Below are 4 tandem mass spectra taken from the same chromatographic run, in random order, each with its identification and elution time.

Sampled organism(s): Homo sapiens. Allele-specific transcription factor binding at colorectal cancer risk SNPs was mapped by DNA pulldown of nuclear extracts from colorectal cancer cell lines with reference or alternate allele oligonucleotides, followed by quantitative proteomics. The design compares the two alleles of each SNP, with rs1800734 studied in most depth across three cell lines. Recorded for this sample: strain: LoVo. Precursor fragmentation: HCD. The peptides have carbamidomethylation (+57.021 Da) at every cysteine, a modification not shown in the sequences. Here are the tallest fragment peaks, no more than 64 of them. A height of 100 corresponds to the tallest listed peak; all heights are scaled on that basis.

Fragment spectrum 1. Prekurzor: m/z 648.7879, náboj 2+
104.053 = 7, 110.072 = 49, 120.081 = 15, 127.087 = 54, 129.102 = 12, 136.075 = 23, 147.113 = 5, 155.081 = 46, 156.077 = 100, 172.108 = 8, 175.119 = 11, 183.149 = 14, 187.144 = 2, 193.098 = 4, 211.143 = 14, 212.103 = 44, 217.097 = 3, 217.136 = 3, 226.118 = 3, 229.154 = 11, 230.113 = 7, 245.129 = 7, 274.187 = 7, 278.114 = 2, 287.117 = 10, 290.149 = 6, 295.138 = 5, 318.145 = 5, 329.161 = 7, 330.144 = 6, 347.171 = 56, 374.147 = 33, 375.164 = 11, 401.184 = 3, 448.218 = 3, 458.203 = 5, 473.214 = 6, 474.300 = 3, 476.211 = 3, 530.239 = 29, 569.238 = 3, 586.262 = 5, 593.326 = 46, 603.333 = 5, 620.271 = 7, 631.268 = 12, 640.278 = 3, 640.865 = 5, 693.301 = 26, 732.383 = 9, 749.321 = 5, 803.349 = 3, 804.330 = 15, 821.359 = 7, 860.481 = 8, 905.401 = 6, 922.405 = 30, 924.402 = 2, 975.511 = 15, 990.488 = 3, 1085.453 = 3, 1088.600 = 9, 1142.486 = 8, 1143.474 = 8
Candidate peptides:
1. GPGYTQYGVSMH 0.99
Fragment annotation:
* 156.08 = y(1)
* 347.17 = a(4)
* 127.09 = a(2)
* 110.07 = immonium H
* 155.08 = b(2)
* 212.10 = b(3)
* 374.15 = y(3)
* 922.41 = y(8)
* 530.24 = y(5)
* 693.30 = y(6)
* 136.08 = immonium Y
* 804.33 = y(7)-NH3
* 375.16 = b(4)
* 287.12 = y(2)
* 1142.49 = y(10)
* 230.11 = int. TQ
* 620.27 = y(11)^2
* 821.36 = y(7)
* 104.05 = immonium M
* 473.21 = y(4)
* 905.40 = b(9)-H2O
* 749.32 = b(7)-H2O
* 586.26 = b(6)-H2O
* 318.15 = int. PGY
* 458.20 = b(5)-H2O
* 640.28 = parent-NH3^2
* 476.21 = b(5)
* 448.22 = a(5)
* 803.35 = y(7)-H2O
* 1085.45 = y(9)
RT (min): 92.9

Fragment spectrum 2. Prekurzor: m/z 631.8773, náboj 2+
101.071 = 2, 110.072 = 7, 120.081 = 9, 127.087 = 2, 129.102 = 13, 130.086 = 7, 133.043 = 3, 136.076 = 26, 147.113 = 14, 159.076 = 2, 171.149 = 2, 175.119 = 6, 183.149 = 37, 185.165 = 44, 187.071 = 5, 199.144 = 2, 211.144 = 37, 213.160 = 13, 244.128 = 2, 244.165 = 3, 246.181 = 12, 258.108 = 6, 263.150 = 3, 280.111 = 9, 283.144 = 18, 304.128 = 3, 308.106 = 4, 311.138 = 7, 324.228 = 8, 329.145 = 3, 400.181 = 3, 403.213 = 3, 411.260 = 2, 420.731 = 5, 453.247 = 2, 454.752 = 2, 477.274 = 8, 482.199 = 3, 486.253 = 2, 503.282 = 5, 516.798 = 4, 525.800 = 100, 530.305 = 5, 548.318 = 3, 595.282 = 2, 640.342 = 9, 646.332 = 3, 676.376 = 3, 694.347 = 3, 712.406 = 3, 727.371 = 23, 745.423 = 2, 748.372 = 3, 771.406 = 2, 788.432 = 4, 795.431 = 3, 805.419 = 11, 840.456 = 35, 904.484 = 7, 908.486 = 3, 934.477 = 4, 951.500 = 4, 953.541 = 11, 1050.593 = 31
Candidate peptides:
1. LVPLLSHQEVK 0.99
Fragment annotation:
* 525.80 = y(9)^2
* 185.17 = a(2)
* 183.15 = int. PL-CO
* 211.14 = int. PL
* 840.46 = y(7)
* 1050.59 = y(9)
* 727.37 = y(6)
* 147.11 = y(1)
* 129.10 = y(1)-H2O
* 213.16 = b(2)
* 246.18 = y(2)
* 953.54 = y(8)
* 640.34 = y(5)
* 477.27 = y(8)^2
* 324.23 = int. PLL
* 110.07 = immonium H
* 130.09 = y(1)-NH3
* 258.11 = int. QE
* 503.28 = y(4)
* 420.73 = y(7)^2
* 516.80 = y(9)-H2O^2
* 676.38 = int. PLLSHQ
* 482.20 = int. SHQE
* 548.32 = int. PLLSH
* 411.26 = int. PLLS
* 486.25 = y(4)-NH3
* 101.07 = immonium Q
RT (min): 80.8

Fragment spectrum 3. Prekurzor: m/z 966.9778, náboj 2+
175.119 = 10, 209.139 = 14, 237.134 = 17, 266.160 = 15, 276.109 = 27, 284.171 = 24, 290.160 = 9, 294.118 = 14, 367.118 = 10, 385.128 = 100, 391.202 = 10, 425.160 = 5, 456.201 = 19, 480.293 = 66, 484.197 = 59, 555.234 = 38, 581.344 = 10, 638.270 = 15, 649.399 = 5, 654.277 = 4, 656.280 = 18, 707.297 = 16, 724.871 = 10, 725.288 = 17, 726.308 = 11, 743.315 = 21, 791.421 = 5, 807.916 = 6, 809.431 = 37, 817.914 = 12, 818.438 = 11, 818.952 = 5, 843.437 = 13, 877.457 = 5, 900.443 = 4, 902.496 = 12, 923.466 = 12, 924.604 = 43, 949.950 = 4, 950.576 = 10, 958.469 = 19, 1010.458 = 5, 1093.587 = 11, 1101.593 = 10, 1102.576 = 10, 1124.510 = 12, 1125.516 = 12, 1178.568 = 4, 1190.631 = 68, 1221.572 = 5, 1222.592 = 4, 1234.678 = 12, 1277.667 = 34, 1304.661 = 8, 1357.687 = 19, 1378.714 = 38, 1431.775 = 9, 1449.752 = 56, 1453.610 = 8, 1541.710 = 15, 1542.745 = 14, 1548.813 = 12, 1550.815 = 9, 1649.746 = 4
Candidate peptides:
1. SCHVATSPGLNPMTPVHK 0.99
Fragment annotation:
* 385.13 = b(3)
* 1190.63 = y(11)
* 480.29 = y(4)
* 484.20 = b(4)
* 1449.75 = y(14)
* 555.23 = b(5)
* 1378.71 = y(13)
* 809.43 = y(7)
* 1277.67 = y(12)
* 284.17 = y(2)
* 743.32 = b(7)
* 456.20 = a(4)
* 958.47 = parent-NH3^2
* 656.28 = b(6)
* 237.13 = int. HV
* 266.16 = y(2)-H2O
* 638.27 = b(6)-H2O
* 209.14 = int. HV-CO
* 843.44 = y(16)^2
* 923.47 = y(8)
* 1125.52 = b(11) iso1
* 1548.81 = y(15)
* 1124.51 = b(11)
* 1093.59 = y(10)
* 581.34 = y(5)
* 367.12 = b(3)-H2O
* 1010.46 = b(10)
* 1221.57 = b(12)
* 791.42 = y(7)-H2O
RT (min): 63.6

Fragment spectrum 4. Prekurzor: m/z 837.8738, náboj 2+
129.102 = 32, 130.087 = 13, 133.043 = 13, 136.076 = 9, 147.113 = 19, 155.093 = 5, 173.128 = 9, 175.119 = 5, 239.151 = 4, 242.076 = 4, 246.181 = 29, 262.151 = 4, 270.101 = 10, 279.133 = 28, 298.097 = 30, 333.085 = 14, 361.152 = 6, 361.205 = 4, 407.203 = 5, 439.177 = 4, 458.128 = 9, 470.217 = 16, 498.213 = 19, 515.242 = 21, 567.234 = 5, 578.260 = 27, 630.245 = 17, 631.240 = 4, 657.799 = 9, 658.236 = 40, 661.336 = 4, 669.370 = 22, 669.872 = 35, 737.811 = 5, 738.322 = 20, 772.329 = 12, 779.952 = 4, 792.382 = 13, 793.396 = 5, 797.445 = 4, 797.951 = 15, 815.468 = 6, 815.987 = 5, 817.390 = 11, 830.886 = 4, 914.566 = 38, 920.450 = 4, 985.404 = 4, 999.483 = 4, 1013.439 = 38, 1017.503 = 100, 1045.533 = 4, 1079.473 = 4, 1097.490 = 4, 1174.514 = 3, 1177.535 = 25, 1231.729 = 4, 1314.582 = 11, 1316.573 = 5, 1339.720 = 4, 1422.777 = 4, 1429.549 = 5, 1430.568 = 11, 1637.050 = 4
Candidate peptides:
1. SLCHCPGATIGCDVK 0.99
Fragment annotation:
* 1017.50 = y(10)
* 658.24 = b(5)
* 129.10 = y(1)-H2O
* 298.10 = int. CH
* 246.18 = y(2)
* 578.26 = y(5)
* 1177.54 = y(11)
* 498.21 = b(4)
* 147.11 = y(1)
* 630.25 = a(5)
* 470.22 = a(4)
* 333.09 = int. GCD
* 792.38 = y(7)
* 133.04 = immonium C(cam)
* 130.09 = y(1)-NH3
* 1314.58 = y(12)
* 270.10 = int. CH-CO
* 657.80 = y(12)^2
* 458.13 = int. CHC
* 173.13 = a(2)
* 361.15 = b(3)
* 1429.55 = b(13)
* 737.81 = y(13)^2
* 1097.49 = b(10)
* 999.48 = y(10)-H2O
* 920.45 = y(9)
* 361.21 = y(3)
* 1079.47 = b(10)-H2O
RT (min): 55.0